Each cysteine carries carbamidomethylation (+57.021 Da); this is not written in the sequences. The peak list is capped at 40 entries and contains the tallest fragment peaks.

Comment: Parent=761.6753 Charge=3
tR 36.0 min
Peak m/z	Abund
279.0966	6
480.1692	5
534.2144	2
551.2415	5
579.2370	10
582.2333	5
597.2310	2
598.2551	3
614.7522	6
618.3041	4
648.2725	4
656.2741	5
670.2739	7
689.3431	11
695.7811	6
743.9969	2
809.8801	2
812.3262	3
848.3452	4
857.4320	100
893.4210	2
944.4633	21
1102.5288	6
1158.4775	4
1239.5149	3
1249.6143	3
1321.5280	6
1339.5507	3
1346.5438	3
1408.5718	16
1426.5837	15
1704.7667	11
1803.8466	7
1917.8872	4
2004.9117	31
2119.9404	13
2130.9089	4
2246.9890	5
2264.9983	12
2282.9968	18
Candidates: {"YDSNVSGHSSFGTSPAADNLEK": "almost certain"}
Formula: C96H143N27O38
Error: -2.0 ppm
Share of listed intensity explained: 81%
Cleavages seen: 11 of 21
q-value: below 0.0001
Organism: Bos taurus
Neutral mass: 2282.004 Da
Identified fragments:
mz,ion
279.0966,b2
480.1692,b4
551.2415,a5
579.2370,b5
582.2333,b11-18(2+)
618.3041,y5
670.2739,b13(2+)
689.3431,y6
857.4320,y8
893.4210,y18-18(2+)
944.4633,y9
1102.5288,y11
1249.6143,y12
1321.5280,b13-18
1339.5507,b13
1408.5718,b14-18
1426.5837,b14
1704.7667,y17
1803.8466,y18
1917.8872,y19
2004.9117,y20
2119.9404,y21
2282.9968,p

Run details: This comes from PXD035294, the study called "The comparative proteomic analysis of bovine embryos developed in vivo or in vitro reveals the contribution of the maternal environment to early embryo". Source organism: Bos taurus. The digest was prepared with trypsin. Note that the instrument was timsTOF.